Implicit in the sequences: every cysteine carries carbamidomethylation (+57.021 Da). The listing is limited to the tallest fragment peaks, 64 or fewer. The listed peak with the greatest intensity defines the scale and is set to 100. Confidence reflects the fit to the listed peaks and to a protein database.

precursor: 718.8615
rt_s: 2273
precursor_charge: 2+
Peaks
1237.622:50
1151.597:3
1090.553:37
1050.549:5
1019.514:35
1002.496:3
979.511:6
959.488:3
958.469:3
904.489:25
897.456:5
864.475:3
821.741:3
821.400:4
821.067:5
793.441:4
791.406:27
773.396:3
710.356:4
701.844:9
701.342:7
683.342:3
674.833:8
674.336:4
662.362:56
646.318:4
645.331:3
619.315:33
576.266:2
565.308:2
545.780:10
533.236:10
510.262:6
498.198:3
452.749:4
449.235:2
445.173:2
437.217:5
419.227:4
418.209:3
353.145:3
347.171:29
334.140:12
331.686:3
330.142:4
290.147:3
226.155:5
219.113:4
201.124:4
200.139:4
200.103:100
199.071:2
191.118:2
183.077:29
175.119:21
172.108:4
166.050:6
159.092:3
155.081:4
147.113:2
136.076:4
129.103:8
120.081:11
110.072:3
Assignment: AQFADIEPKFDR - 0.99
Molecular formula: C65H97N17O20; Share of listed intensity explained: 82%; Bonds covered: 11 of 11; Protein's organism: Homo sapiens; Measured neutral mass: 1435.708 Da
Annotated peaks:
175.12,y_1
290.15,y_2
437.22,y_3
565.31,y_4
662.36,y_5
791.41,y_6
904.49,y_7
452.75,y_7^2
1019.51,y_8
510.26,y_8^2
1090.55,y_9
545.78,y_9^2
1237.62,y_10
619.32,y_10^2
683.34,y_11^2
200.10,b_2
347.17,b_3
418.21,b_4
533.24,b_5
646.32,b_6
645.33,y_5-NH3
773.40,y_6-H2O
1002.50,y_8-NH3
674.34,y_11-H2O^2
674.83,y_11-NH3^2
183.08,b_2-NH3
330.14,b_3-NH3
172.11,a_2
710.36,precursor-NH3^2
191.12,internal-FA-CO
219.11,internal-FA
226.16,internal-PK
334.14,internal-FAD
120.08,F immonium

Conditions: The sample material stems from Homo sapiens. Sample conditions: strain: HEK293T; medium: DMEM with 10% fetal calf serum and 2 mM glutamine; method: Q Exactive, HCD, label-free. The protease here was trypsin. Fragmentation used: HCD.